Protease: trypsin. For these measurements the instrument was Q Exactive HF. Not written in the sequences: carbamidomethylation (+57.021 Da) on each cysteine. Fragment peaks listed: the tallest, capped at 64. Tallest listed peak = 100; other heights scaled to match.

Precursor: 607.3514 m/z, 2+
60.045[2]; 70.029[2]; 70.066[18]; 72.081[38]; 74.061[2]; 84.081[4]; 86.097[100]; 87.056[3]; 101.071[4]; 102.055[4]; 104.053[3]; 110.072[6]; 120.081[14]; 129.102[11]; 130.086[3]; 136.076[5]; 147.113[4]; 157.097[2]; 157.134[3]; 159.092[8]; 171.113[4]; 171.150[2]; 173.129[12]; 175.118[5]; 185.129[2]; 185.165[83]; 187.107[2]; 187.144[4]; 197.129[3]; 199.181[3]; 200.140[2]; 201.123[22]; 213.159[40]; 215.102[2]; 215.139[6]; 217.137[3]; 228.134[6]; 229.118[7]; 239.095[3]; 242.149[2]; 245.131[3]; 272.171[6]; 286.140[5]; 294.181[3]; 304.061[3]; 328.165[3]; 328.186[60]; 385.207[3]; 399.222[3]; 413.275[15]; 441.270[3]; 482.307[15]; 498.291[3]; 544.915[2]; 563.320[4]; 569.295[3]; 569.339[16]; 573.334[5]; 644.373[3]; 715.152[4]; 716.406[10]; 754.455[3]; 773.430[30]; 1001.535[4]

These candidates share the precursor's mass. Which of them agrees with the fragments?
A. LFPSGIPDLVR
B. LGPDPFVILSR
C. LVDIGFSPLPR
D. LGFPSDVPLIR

Best fit: C

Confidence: very strong, 99%
Ions assigned: 60.045: immonium S; 70.066: immonium P; 72.081: immonium V; 86.097: immonium L/I; 120.081: immonium F; 171.113: int(IG); 175.118: y(1); 185.165: a(2); 187.107: int(VD-CO); 201.123: int(DI-CO); 213.159: b(2); 215.102: int(VD); 229.118: int(DI); 272.171: y(2); 286.140: int(DIG); 328.186: b(3); 385.207: int(VDIG); 413.275: a(4); 441.270: b(4); 482.307: y(4); 498.291: b(5); 569.339: y(5); 716.406: y(6); 773.430: y(7); 1001.535: y(9)